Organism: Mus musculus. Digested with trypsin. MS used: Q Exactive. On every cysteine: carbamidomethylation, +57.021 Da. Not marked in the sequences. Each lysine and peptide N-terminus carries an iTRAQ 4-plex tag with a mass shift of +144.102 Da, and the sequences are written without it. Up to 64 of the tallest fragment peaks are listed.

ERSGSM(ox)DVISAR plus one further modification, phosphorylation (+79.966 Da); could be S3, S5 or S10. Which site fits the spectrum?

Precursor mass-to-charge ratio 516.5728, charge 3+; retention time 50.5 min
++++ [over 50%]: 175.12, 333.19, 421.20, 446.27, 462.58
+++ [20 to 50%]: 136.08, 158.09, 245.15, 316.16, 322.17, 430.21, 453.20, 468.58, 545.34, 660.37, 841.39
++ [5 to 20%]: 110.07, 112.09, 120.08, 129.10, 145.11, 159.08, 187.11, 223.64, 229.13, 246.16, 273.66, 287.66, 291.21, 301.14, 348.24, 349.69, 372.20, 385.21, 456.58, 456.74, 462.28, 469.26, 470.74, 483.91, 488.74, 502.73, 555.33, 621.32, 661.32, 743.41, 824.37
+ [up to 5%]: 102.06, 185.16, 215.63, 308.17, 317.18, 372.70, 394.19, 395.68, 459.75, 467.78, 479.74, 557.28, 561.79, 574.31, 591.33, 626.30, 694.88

ERSGS(ph)M(ox)DVISAR, with S5 as the site. b4²⁺ at 287.66 and b4 at 574.31 will fit S5 but will not fit S3. The ions y3 at 333.19, y4 at 446.27 and y5 at 545.34 fit S5 and not S10.

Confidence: 0.99
Matched peaks:
m/z 102.06: immonium E
m/z 112.09: immonium R-NH3
m/z 145.11: whole tag
m/z 158.09: y1-NH3
m/z 159.08: internal-SA
m/z 175.12: y1
m/z 215.63: b2²⁺
m/z 223.64: y4²⁺
m/z 229.13: y2-NH3
m/z 246.16: y2
m/z 287.66: b4²⁺
m/z 316.16: y3-NH3
m/z 322.17: b5-H3PO4²⁺
m/z 333.19: y3
m/z 395.68: b6-H3PO4²⁺
m/z 446.27: y4
m/z 453.20: b7-H3PO4²⁺
m/z 483.91: prec-H3PO4³⁺
m/z 502.73: b8-H3PO4²⁺
m/z 545.34: y5
m/z 557.28: b4-NH3
m/z 574.31: b4
m/z 660.37: y6
m/z 743.41: y7-CH4SO